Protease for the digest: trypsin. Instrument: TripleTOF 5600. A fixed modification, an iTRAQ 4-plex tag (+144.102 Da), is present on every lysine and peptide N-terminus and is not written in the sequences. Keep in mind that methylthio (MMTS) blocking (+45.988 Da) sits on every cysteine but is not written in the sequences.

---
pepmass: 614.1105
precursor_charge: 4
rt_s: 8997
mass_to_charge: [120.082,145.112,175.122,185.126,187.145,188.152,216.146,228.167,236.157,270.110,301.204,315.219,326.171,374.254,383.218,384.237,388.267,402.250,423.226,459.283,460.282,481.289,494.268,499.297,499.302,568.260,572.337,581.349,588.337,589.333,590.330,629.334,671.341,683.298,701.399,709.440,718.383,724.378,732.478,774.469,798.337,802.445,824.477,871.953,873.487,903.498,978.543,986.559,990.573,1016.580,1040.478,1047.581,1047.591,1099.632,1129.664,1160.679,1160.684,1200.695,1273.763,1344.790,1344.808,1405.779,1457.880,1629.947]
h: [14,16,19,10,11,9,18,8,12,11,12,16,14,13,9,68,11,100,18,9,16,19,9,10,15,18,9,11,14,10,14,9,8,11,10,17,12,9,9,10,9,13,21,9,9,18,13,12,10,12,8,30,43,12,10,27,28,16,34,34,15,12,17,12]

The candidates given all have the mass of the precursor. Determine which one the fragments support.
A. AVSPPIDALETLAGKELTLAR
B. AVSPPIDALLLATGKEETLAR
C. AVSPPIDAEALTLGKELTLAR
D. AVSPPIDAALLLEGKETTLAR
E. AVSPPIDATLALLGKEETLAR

Choice E, AVSPPIDATLALLGKEETLAR.

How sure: 0.99
Annotation:
175.122: y1+
188.152: a1+
216.146: b1+
315.219: b2+
326.171: int(PID)
374.254: a3+
384.237: b3-H2O+
402.250: b3+
423.226: int(PPID)
460.282: y4+
481.289: b4-H2O+
499.302: b4+
572.337: y9-NH3++
589.333: y5+
709.440: b6+
718.383: y6+
824.477: b7+
978.543: b9-H2O+
990.573: y7+
1047.591: y8+
1160.679: y9+
1273.763: y10+
1344.790: y11+
1457.880: y12+
1629.947: y14+